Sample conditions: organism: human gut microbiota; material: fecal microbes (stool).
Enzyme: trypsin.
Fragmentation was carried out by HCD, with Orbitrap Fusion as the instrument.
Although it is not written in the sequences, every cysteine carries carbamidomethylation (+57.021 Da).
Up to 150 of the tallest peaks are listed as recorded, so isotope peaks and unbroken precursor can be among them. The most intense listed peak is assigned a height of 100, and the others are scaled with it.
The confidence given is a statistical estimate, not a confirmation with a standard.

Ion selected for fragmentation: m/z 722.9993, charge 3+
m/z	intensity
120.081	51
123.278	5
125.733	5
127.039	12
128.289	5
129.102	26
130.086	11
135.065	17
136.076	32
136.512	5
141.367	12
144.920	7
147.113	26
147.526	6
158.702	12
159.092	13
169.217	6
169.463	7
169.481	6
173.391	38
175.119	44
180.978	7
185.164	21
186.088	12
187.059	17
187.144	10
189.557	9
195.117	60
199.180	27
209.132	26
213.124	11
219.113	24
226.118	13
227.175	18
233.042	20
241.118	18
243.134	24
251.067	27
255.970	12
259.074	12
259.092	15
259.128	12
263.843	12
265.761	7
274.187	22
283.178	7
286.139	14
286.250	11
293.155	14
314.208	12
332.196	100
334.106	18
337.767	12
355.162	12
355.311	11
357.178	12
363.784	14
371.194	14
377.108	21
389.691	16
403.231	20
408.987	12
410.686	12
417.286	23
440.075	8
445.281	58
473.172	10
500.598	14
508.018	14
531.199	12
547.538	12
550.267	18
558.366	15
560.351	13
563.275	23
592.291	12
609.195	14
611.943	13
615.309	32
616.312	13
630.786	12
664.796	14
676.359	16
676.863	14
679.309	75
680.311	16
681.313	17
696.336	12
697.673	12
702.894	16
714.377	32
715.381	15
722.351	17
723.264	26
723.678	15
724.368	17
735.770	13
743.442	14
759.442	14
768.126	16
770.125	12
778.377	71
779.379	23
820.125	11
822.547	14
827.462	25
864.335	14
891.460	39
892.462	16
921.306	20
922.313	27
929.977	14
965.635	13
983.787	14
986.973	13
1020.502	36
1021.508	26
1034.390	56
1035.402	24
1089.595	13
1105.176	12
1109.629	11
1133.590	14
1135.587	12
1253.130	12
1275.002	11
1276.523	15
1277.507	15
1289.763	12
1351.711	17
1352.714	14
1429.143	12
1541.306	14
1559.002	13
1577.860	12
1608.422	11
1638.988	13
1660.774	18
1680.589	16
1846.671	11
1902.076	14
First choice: ADM(ox)VDDEELLELVEM(ox)EVR
Confidence: confident, 99%
Could also be: none found
Modifications: oxidation on M3 and oxidation on M15; Formula: C89H147N21O37S2; Share of listed intensity explained: 27%; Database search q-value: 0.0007
Fragment ions: {"175.119": "y(1)", "274.187": "y(2)", "334.106": "b(3)", "389.691": "y(6)++", "403.231": "y(3)", "550.267": "y(4)", "615.309": "y(5)-CH4SO", "616.312": "y(5)-CH4SO isotope", "679.309": "y(5)", "680.311": "y(5) isotope", "714.377": "y(6)-CH4SO", "715.381": "y(6)-CH4SO isotope", "778.377": "y(6)", "779.379": "y(6) isotope", "827.462": "y(7)-CH4SO", "891.460": "y(7)", "892.462": "y(7) isotope", "921.306": "b(8)", "1020.502": "y(8)", "1021.508": "y(8) isotope", "1034.390": "b(9)", "1035.402": "b(9) isotope", "1133.590": "y(9)", "1276.523": "b(11)"}